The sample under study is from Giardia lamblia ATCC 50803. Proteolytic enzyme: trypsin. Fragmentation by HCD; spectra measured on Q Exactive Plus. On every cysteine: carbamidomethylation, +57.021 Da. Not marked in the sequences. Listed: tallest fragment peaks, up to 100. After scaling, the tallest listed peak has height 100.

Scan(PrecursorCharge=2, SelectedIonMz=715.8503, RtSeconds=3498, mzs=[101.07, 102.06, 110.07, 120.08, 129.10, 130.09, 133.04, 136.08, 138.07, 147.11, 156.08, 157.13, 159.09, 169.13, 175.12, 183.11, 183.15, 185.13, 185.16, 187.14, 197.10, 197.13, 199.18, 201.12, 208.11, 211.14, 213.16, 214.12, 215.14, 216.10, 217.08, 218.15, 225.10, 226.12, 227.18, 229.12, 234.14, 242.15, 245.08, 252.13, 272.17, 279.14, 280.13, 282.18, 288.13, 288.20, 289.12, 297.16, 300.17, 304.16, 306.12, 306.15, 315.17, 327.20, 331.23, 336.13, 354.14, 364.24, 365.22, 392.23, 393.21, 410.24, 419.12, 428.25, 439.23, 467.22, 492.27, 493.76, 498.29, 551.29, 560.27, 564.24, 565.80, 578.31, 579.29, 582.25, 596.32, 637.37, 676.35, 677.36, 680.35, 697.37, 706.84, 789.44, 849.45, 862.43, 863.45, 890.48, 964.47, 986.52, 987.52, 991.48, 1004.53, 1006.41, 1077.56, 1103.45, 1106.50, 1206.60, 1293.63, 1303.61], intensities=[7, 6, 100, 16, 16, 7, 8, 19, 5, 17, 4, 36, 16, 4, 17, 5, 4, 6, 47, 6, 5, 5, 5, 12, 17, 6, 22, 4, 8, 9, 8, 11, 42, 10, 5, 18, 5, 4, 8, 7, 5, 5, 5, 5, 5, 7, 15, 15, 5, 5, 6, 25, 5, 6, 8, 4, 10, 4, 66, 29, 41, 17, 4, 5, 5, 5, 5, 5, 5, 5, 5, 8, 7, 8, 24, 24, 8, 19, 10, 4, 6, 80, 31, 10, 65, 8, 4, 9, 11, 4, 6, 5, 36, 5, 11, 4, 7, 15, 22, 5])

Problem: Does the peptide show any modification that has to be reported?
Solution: Modifications to report: none.

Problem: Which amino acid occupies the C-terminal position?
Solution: R = arginine.

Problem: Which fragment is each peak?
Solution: immonium E at 102.06 | immonium H at 110.07 | immonium Y at 136.08 | y1 at 175.12 | a2 at 197.10 | b2 at 225.10 | y2 at 288.20 | b3-H2O at 336.13 | b3 at 354.14 | a4 at 439.23 | b4 at 467.22 | b5-H2O at 564.24 | b5 at 582.25 | y5 at 637.37 | p-H2O++ at 706.84 | y7 at 849.45 | y8 at 964.47 | y9 at 1077.56 | y10 at 1206.60 | y11 at 1293.63

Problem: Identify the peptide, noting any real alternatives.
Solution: HSELDPDSYVLR
Estimated confidence: 0.99